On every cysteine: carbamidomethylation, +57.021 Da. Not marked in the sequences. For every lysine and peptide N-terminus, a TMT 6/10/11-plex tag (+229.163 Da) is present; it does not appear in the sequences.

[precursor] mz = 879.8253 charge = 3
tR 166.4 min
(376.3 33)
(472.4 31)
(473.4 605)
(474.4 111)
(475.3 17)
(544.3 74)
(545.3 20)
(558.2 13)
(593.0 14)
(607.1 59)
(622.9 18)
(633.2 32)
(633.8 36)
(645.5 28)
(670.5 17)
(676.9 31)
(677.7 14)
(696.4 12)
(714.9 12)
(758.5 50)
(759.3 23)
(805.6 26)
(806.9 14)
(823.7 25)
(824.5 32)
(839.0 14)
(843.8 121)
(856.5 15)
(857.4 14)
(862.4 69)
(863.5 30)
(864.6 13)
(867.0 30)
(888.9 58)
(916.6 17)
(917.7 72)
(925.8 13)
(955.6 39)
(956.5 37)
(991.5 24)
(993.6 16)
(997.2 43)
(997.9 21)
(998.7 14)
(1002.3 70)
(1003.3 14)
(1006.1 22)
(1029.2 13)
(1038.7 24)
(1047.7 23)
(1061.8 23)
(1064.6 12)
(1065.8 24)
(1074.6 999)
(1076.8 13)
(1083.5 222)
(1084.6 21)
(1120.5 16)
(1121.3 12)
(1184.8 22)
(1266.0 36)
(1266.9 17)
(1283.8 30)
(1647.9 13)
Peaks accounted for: y1+ = 376.3, y2+ = 473.4, y3+ = 544.3, y4+ = 645.5, y5+ = 805.6, y6+ = 862.4, y7+ = 991.5, b4+ = 670.5, b7+ = 955.6, b10+ = 1184.8, b11+ = 1283.8, b17++ = 997.2, b18++ = 1047.7, b12-H2O++ = 676.9, b13-H2O++ = 758.5, b18-H2O++ = 1038.7, b19++ or b9+ = 1083.5, y2+ isotope = 474.4, y3+ isotope = 545.3, y6+ isotope = 863.5
ID: TLLIADVGATVSYLEGCTAPK
ID confidence: 0.99
Alternative assignments: none
Molecular formula: C112[13C]8H199N25[15N]2O36S | Theoretical neutral mass: 2636.4501 Da | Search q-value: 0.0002

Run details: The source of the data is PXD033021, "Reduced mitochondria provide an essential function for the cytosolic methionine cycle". Species sampled: Paratrimastix pyriformis. Digested with trypsin. Tandem mass spectra were obtained on Orbitrap Fusion by means of CID fragmentation. The fragment scans are low resolution (about ±0.5 m/z).